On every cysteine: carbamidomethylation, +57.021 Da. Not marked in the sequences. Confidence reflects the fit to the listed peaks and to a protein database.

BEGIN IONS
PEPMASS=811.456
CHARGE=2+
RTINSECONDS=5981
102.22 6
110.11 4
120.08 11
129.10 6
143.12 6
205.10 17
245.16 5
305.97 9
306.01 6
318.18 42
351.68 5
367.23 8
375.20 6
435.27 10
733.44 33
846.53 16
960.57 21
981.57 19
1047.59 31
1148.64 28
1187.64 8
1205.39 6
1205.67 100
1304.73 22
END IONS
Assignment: FGIVGTSNIANIFLR
Certainty: very strong, 99%
Monoisotopic mass: 1620.8988 Da | Bond coverage: 9 of 14 | From protein: NAD(P)-binding oxidoreductase (CD630_28550, Q183U0) | Location: 7-21 | Taxon: Clostridioides difficile | Order not fixed by the main ion series: F1-G2, A10-I12, F13-R15
Annotated peaks:
| m/z | ion |
|---|---|
| 120.08 | immonium F |
| 205.10 | b2 |
| 318.18 | b3 |
| 435.27 | y3 |
| 733.44 | y6 |
| 846.53 | y7 |
| 960.57 | y8 |
| 1047.59 | y9 |
| 1148.64 | y10 |
| 1187.64 | b12 |
| 1205.67 | y11 |
| 1304.73 | y12 |

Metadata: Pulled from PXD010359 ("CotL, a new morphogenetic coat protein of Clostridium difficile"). Source organism: Clostridioides difficile 630. Sample details: strain: 630; material: spores; extract: total spore proteins, urea 8 M. Digested with trypsin. Acquired on Q Exactive HF with HCD.